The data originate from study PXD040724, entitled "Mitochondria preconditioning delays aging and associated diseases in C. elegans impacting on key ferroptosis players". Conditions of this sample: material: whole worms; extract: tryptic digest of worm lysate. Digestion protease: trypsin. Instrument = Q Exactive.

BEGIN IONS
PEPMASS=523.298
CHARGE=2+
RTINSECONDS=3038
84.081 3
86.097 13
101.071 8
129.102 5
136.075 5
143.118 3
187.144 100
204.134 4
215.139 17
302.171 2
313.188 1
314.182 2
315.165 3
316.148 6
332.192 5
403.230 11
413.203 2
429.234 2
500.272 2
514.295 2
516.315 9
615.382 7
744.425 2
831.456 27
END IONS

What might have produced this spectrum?
TISEVIAQGK, probability 99%

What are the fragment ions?
84.081 immonium K-NH3
86.097 immonium L/I
101.071 immonium Q
129.102 y1-H2O
187.144 a2
204.134 y2
215.139 b2
302.171 b3
313.188 internal IAQ
314.182 y3-H2O
315.165 y3-NH3
316.148 internal SEV
332.192 y3
403.230 y4
413.203 b4-H2O
429.234 internal ISEV
514.295 precursor-H2O²⁺
516.315 y5
615.382 y6
744.425 y7
831.456 y8